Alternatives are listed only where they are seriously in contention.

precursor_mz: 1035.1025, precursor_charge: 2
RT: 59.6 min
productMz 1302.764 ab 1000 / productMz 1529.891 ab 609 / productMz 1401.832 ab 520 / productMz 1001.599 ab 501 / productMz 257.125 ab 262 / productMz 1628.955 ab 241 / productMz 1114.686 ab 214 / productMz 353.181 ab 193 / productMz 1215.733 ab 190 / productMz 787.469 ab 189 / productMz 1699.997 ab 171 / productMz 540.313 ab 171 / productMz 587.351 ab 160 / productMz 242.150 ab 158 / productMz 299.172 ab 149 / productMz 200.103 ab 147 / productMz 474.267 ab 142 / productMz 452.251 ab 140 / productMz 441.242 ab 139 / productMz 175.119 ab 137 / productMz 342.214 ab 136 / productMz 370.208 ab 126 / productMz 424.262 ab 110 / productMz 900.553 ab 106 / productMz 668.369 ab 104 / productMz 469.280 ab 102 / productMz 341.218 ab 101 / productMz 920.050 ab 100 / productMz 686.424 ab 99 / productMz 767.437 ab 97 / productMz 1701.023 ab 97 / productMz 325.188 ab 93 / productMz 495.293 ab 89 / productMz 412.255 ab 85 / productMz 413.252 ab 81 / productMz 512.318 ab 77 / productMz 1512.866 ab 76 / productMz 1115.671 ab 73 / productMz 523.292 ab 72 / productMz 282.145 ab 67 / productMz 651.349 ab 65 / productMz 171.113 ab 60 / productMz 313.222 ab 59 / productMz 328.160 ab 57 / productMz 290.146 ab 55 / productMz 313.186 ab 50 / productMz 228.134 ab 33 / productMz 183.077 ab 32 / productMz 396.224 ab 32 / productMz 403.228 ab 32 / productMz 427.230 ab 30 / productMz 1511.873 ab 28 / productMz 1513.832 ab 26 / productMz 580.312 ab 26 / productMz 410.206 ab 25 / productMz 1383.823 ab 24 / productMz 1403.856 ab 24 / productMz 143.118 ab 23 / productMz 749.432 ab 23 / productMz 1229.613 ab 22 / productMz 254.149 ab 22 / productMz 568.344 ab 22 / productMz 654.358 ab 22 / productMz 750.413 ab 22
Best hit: AQGLAVQVSTITLTVIALDR, almost certain, 99%
Precursor error: +0.6 ppm
Protein's organism: Homo sapiens
Neutral mass: 2068.190 Da
Order taken from the database: A1-Q2
Peak identities:
175.119: y1 +R
290.146: y2 +D
403.228: y3 +L
474.267: y4 +A
587.351: y5 +I
686.424: y6 +V
787.469: y7 +T
900.553: y8 +L
1001.599: y9 +T
1114.686: y10 +I
1215.733: y11 +T
1302.764: y12 +S
1401.832: y13 +V
1529.891: y14 +Q
1628.955: y15 +V
1699.997: y16 +A
200.103: b2 +AQ
257.125: b3 +G
370.208: b4 +L
441.242: b5 +A
540.313: b6 +V
668.369: b7 +Q
767.437: b8 +V
1383.823: y13-H2O
1511.873: y14-H2O
1512.866: y14-NH3
183.077: b2-NH3
353.181: b4-NH3
523.292: b6-NH3
651.349: b7-NH3
749.432: b8-H2O
750.413: b8-NH3
342.214: a4
413.252: a5
512.318: a6
143.118: int. GL-CO
171.113: int. GL
228.134: int. VQ
242.150: int. GLA
299.172: int. QGL
341.218: int. GLAV
412.255: int. LAVQ

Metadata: This sample is of Homo sapiens origin. Ions fragmented via HCD.